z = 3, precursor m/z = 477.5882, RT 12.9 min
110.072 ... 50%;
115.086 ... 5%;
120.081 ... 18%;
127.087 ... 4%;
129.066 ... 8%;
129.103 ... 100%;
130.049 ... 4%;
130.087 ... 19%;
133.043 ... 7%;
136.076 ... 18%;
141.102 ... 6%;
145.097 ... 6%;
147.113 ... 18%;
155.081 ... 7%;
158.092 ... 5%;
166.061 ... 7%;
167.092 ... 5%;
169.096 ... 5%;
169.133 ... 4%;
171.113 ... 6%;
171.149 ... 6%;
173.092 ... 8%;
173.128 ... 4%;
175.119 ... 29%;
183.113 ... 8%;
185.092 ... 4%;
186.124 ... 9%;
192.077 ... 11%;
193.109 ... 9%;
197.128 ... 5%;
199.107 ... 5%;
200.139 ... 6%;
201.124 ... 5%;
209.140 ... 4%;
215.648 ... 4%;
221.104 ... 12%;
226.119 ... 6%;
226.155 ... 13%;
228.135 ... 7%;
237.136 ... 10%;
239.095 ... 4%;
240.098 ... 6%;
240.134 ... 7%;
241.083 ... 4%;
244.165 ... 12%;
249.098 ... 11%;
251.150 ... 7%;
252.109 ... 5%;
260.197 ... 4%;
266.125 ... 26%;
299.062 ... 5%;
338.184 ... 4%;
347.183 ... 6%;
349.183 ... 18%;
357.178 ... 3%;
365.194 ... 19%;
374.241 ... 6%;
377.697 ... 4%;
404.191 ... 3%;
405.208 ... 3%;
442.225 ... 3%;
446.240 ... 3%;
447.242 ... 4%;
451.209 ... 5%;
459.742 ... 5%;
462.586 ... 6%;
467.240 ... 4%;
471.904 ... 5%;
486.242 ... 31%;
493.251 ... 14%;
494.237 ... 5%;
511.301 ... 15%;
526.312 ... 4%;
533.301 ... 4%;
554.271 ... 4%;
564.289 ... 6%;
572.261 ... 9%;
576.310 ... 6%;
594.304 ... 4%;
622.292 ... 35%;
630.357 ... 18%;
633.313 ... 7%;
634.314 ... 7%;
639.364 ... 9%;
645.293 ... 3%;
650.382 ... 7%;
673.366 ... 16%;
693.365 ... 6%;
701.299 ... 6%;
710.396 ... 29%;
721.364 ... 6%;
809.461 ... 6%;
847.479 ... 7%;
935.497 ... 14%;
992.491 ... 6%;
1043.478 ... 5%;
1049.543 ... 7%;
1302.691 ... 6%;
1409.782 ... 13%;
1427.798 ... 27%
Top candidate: (cam)-AHVQEVAQHNLK
Certainty: likely
Next best: AH(cam)VQEVAQHNLK (unlikely)
Species: Homo sapiens
Fragment matches (first sequence):
Imm-H	110.072
b1	129.066
y1-H2O	129.103
y1-NH3	130.087
y1	147.113
y2	260.197
b2	266.125
b3-H2O	347.183
internal VQE	357.178
b3	365.194
y3	374.241
internal AQHN	451.209
b4	493.251
internal HVQE	494.237
y4	511.301
a5	594.304
b5	622.292
b11-NH3++	634.314
y5	639.364
y6-NH3	693.365
y6	710.396
b6	721.364
y7	809.461
y9-NH3	1049.543
y11	1302.691

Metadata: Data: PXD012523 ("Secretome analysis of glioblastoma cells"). The sample is from Homo sapiens. The sample: strain: LN308 glioblastoma cell line; material: conditioned medium (secretome); medium: serum-free DMEM; extract: ethanol-precipitated proteins, tryptic digest. Digestion: trypsin. Note that the instrument was Q Exactive.